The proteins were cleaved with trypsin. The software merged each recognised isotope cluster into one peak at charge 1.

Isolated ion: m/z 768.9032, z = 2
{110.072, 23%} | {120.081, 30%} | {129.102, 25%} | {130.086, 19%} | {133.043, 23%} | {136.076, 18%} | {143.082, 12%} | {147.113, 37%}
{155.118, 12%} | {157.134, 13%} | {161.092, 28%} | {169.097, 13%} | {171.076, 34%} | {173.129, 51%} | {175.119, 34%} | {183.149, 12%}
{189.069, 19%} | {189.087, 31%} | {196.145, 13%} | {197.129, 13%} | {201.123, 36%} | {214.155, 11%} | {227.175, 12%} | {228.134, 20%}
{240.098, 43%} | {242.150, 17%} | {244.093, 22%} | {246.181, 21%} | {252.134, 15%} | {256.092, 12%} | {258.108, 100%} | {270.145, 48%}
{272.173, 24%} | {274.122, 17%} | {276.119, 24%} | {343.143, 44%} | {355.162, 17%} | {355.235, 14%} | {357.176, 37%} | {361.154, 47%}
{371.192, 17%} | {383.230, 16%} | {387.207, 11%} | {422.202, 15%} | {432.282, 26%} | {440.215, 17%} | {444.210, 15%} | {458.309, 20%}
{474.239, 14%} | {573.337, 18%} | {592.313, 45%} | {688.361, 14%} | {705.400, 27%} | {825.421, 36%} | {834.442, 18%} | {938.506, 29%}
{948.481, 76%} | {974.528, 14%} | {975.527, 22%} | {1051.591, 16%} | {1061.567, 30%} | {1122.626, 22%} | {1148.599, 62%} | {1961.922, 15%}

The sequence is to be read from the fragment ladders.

Precursor: m/z 768.9032; charge: 2+; neutral mass: 1535.792 Da.

Start at 19.018 (water plus a proton) and follow the y series from the C-terminus:
y1 147.113: +128.095 = K
y2 246.181: +99.068 = V
y4 432.282: +186.101 = perhaps S + V (order unknown)
y5 592.313: +160.031 = C(+57.02)
y6 705.400: +113.087 = L/I
y7 834.442: +129.042 = E
y8 948.481: +114.039 = N
y9 1061.567: +113.086 = L/I
y10 1148.599: +87.032 = S
Interval from the last y ion to the full peptide (MH+): 388.20 = a gap, not read here

The b ladder begins at 1.007 (a proton) and is read from the N-terminus:
b2 189.087: +188.080 = perhaps G + M, or S + T (order unknown)
b3 276.119: +87.032 = S

Between the cleavages of b 276.119 and y 1148.599, by the precursor mass: 113.09 = L/I

From these steps alone: [gap 188.080]SLSLNELC[+57.0215][gap 186.101]VK. Leu and Ile weigh the same, so both are written L.

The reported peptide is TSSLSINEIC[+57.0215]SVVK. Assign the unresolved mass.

188.080: TS, 188.080 by calculation
186.101: SV, 186.100 by calculation
Total: 1535.787 Da calculated, 1535.792 Da from the precursor.

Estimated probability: 99%
Fragment annotation:
y1 +K	147.113
y2 +V	246.181
y4 +SV	432.282
y5 +C[+57.0215]	592.313
y6 +I	705.400
y7 +E	834.442
y8 +N	948.481
y9 +I	1061.567
y10 +S	1148.599
b2 +TS	189.087
b3 +S	276.119
y1-H2O	129.102
y1-NH3	130.086
b2-H2O	171.076
b3-H2O	258.108
b4-H2O	371.192
a2	161.092
int(IC[+57.0215]S-H2O)	343.143
int(INE)	357.176
int(IC[+57.0215]S)	361.154
int(SINE)	444.210
imm(C(cam))	133.043